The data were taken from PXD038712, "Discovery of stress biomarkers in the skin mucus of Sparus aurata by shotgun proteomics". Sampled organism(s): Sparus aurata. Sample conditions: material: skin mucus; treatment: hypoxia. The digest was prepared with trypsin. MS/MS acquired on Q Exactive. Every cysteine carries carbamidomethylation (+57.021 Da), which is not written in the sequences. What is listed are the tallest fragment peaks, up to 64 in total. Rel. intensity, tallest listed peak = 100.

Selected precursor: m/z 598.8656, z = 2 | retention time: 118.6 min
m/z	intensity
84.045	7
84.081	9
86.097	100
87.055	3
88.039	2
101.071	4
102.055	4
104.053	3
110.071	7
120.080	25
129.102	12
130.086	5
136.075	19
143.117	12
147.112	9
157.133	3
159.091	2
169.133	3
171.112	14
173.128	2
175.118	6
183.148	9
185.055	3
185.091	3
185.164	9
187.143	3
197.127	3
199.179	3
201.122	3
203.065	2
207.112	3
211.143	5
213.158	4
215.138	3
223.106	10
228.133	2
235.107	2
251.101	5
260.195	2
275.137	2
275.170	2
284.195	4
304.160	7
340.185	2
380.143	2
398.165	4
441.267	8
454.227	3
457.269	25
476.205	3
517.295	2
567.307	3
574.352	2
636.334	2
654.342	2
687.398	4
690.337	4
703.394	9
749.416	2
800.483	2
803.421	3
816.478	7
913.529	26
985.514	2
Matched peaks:
- 147.112: y1
- 260.195: y2
- 574.352: y5
- 703.394: y6
- 816.478: y7
- 913.529: y8
- 457.269: y8²⁺
- 171.112: b2
- 284.195: b3
- 129.102: y1-H2O
- 130.086: y1-NH3
- 143.117: a2
- 173.128: int(LS-CO)
- 183.148: int(IP-CO)
- 201.122: int(LS)
- 211.143: int(IP)
- 228.133: int(NL)
- 340.185: int(PLE)
- 454.227: int(PLEN)
- 567.307: int(PLENL)
- 654.342: int(PLENLS)
- 84.045: imm. E-H2O
- 84.081: imm. K-NH3
- 86.097: imm. L/I
- 87.055: imm. N
- 102.055: imm. E
Candidates:
#1 GIIPLENLSIK (confident)
Formula: C55H97N13O16
Precursor error: -0.8 ppm
Source protein: Cytohesin 1a (CYTH1, A0A671YRR8)
Location: 304-314
Taxon: Sparus aurata
Residues the ladder does not order: G1-I2, N7-S9